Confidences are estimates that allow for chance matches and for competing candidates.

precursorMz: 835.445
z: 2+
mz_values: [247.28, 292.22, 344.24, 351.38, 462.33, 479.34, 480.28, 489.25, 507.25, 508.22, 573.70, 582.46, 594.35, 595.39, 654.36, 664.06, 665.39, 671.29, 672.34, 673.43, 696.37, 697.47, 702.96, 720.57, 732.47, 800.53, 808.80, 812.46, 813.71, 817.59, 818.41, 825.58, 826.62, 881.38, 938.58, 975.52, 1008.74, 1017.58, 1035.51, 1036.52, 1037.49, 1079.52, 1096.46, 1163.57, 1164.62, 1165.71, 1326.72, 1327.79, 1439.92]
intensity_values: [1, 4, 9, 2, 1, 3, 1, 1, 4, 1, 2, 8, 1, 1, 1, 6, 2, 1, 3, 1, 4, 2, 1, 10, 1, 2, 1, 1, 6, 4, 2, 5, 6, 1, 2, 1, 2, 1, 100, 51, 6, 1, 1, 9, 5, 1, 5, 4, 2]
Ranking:
1. TEIYKPLETYTVGR | 99%
Modifications: none
Elemental formula: C76H120N18O24
Calculated mass: 1668.8723 Da
Share of listed intensity explained: 81%
Peak labels:
ion	m/z
y6	696.37
y7	825.58
y8	938.58
y9	1035.51
y10	1163.57
y10++	582.46
y11	1326.72
y11++	664.06
y12++	720.57
b3	344.24
b4	507.25
a4	479.34
a7	817.59
precursor-H2O++	826.62
b4 iso1	508.22
y6 iso1	697.47
y9 iso1	1036.52
y10 iso1	1164.62
y11 iso1	1327.79

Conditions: Organisms in this study: Bathymodiolus thermophilus and Bathymodiolus azoricus. The sample: material: gill tissue. Proteins were digested with trypsin. Fragment m/z values are accurate only to about 0.5.